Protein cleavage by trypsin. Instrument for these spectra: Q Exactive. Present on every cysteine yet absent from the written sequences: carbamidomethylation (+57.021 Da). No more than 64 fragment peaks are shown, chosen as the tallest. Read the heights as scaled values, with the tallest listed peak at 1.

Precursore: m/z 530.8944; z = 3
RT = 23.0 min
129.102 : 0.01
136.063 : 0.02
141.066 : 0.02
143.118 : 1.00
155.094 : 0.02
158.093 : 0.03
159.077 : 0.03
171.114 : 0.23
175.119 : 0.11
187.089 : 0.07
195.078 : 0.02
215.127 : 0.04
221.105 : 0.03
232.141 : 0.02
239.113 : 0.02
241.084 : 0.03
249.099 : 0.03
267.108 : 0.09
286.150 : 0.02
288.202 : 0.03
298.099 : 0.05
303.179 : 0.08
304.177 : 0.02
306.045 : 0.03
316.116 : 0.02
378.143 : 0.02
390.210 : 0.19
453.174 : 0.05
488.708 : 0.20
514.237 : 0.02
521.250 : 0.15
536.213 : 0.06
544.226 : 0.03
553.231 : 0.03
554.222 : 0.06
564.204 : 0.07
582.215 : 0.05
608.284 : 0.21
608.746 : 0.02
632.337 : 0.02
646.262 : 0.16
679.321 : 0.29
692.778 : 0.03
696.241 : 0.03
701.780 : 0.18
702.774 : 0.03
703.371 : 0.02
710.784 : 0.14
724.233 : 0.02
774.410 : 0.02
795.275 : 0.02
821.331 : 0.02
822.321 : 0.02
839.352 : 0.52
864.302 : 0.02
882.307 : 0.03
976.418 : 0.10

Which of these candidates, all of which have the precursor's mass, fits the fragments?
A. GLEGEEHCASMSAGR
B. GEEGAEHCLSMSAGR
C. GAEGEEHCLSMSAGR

Selected: A, GLEGEEHCASMSAGR. Matched b and y fragment ions: 14 for A, 7 for B and 6 for C.

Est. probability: 99%
Ion assignments:
141.07: AS-18 internal
143.12: a2
158.09: y1-17
159.08: AS internal
171.11: b2
175.12: y1
232.14: y2
239.11: EH-28 internal
249.10: EH-18 internal
267.11: EH internal
286.15: y3-17
298.10: HC internal
303.18: y3
316.12: EGE internal
390.21: y4
453.17: GEEH internal
488.71: y9^2
521.25: y5
544.23: y10-18^2
553.23: y10^2
608.28: y6
608.75: y11-18^2
646.26: y12^2
679.32: y7
701.78: y13-18^2
710.78: y13^2
822.32: y8-17
839.35: y8
976.42: y9